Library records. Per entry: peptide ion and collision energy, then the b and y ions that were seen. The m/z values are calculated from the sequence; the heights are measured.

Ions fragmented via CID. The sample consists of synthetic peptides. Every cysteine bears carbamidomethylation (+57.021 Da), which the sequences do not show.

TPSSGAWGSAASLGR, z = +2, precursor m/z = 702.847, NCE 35
232.140 [6] "y2"
286.140 [6] "b3"
345.224 [7] "y3"
373.172 [10] "b4"
430.193 [3] "b5"
432.257 [15] "y4"
452.735 [1] "y9++"
501.230 [14] "b6"
503.294 [28] "y5"
516.765 [2] "y11++"
560.281 [6] "y12++"
574.331 [23] "y6"
603.797 [27] "y13++"
652.323 [100] "y14++"
661.363 [35] "y7"
687.310 [30] "b7"
718.384 [92] "y8"
744.331 [2] "b8"
831.363 [5] "b9"
902.400 [6] "b10"
904.464 [100] "y9"
973.437 [7] "b11"
975.501 [33] "y10"
1032.522 [60] "y11"
1060.469 [2] "b12"
1119.554 [16] "y12"
1173.553 [3] "b13"
1206.586 [21] "y13"

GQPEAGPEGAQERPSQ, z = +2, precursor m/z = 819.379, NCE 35
331.161 [2] "y3"
483.220 [1] "b5"
487.262 [2] "y4"
540.241 [2] "b6"
613.792 [1] "y12++"
616.305 [2] "y5"
654.302 [1] "b13++"
726.839 [100] "y14++"
744.363 [2] "y6"
746.345 [3] "b15++"
766.337 [2] "b8"
872.422 [3] "y8"
894.395 [1] "b10"
1098.517 [6] "y10"
1151.496 [1] "b12"
1155.539 [9] "y11"
1226.576 [4] "y12"
1307.597 [4] "b13"
1452.671 [3] "y14"

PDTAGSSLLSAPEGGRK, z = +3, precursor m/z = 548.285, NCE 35
209.132 [2] "y4++"
213.087 [9] "b2"
303.214 [2] "y2"
314.135 [6] "b3"
322.180 [16] "y6++"
357.698 [3] "y7++"
360.235 [2] "y3"
385.172 [4] "b4"
401.214 [6] "y8++"
417.257 [7] "y4"
442.193 [3] "b5"
457.756 [8] "y9++"
514.298 [8] "y10++"
529.225 [31] "b6"
557.814 [5] "y11++"
601.330 [9] "y12++"
616.257 [6] "b7"
629.841 [57] "y13++"
643.352 [51] "y6"
665.360 [34] "y14++"
714.389 [9] "y7"
715.884 [100] "y15++"
729.341 [14] "b8"
748.871 [6] "b16++"
773.397 [43] "y16++"
801.421 [10] "y8"
842.425 [4] "b9"
914.505 [2] "y9"
929.457 [2] "b10"
1000.495 [1] "b11"

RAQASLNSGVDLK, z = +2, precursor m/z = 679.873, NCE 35
260.197 [21] "y2"
356.204 [4] "b3"
375.224 [15] "y3"
414.720 [2] "b8++"
427.241 [7] "b4"
443.230 [3] "b9++"
474.292 [4] "y4"
492.765 [3] "b10++"
514.273 [8] "b5"
531.314 [5] "y5"
550.278 [3] "b11++"
566.304 [3] "y11++"
601.822 [2] "y12++"
606.820 [4] "b12++"
618.346 [9] "y6"
627.357 [19] "b6"
732.389 [5] "y7"
741.400 [19] "b7"
828.432 [13] "b8"
845.473 [2] "y8"
885.454 [13] "b9"
932.505 [3] "y9"
984.522 [32] "b10"
1003.542 [4] "y10"
1099.549 [100] "b11"
1202.638 [2] "y12"
1212.633 [31] "b12"

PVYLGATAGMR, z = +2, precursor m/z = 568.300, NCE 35
175.119 [3] "y1"
197.128 [16] "b2"
306.159 [1] "y2"
360.192 [39] "b3"
363.181 [10] "y3"
434.218 [11] "y4"
470.239 [4] "y9++"
473.276 [29] "b4"
519.774 [1] "y10++"
530.297 [9] "b5"
535.266 [20] "y5"
601.334 [8] "b6"
606.303 [20] "y6"
663.324 [100] "y7"
702.382 [5] "b7"
773.419 [3] "b8"
776.408 [38] "y8"
830.441 [1] "b9"
939.472 [89] "y9"
961.481 [2] "b10"
1038.540 [4] "y10"

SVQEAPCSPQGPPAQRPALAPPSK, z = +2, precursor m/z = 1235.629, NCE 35
428.250 [28] "y4"
499.287 [5] "y5"
515.246 [3] "b5"
612.372 [3] "y6"
780.461 [8] "y8"
806.452 [9] "y16++"
849.968 [3] "y17++"
859.361 [4] "b8"
929.983 [2] "y18++"
936.562 [10] "y9"
956.414 [1] "b9"
978.510 [100] "y19++"
986.489 [2] "b19++"
1014.028 [53] "y20++"
1022.007 [3] "b20++"
1064.621 [5] "y10"
1070.534 [4] "b21++"
1078.549 [10] "y21++"
1084.473 [3] "b10"
1135.658 [4] "y11"
1141.494 [6] "b11"
1142.579 [13] "y22++"
1162.576 [6] "b23++"
1192.113 [4] "y23++"
1329.764 [27] "y13"
1386.785 [24] "y14"
1514.844 [2] "y15"
1534.695 [1] "b15"
1611.897 [39] "y16"
1690.797 [11] "b16"
1698.929 [10] "y17"
1858.959 [5] "y18"
1956.012 [22] "y19"
1971.971 [11] "b19"

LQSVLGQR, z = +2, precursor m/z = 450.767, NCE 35
175.119 [2] "y1"
242.150 [41] "b2"
303.178 [2] "y2"
329.182 [7] "b3"
330.195 [1] "y6++"
360.199 [21] "y3"
394.225 [7] "y7++"
428.250 [13] "b4"
473.283 [18] "y4"
541.334 [5] "b5"
572.352 [11] "y5"
598.356 [5] "b6"
659.383 [100] "y6"
726.414 [1] "b7"

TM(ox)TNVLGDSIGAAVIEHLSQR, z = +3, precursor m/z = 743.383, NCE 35
249.090 [7] "b2"
350.138 [2] "b3"
385.201 [4] "y6++"
390.210 [4] "y3"
441.743 [1] "y7++"
464.181 [3] "b4"
491.277 [2] "y8++"
503.294 [3] "y4"
526.796 [1] "y9++"
562.315 [2] "y10++"
563.249 [13] "b5"
590.825 [3] "y11++"
640.353 [7] "y5"
647.367 [3] "y12++"
676.333 [8] "b6"
690.883 [9] "y13++"
733.355 [2] "b7"
769.395 [7] "y6"
776.908 [60] "y15++"
833.450 [91] "y16++"
848.382 [2] "b8"
863.427 [2] "b17++"
882.479 [16] "y7"
919.969 [4] "b18++"
935.414 [3] "b9"
940.005 [25] "y18++"
963.485 [2] "b19++"
981.548 [18] "y8"
990.529 [100] "y19++"
1052.585 [2] "y9"
1180.643 [2] "y11"

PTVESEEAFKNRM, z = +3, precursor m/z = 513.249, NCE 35
199.108 [7] "b2"
298.176 [1] "b3"
348.187 [2] "y5++"
383.705 [13] "y6++"
420.202 [7] "y3"
427.219 [4] "b4"
448.226 [15] "y7++"
548.297 [8] "y4"
556.264 [18] "y9++"
620.785 [26] "y10++"
643.293 [2] "b6"
670.319 [95] "y11++"
695.366 [6] "y5"
720.843 [100] "y12++"
766.403 [4] "y6"
772.336 [3] "b7"
843.373 [2] "b8"
895.445 [2] "y7"
1111.520 [1] "y9"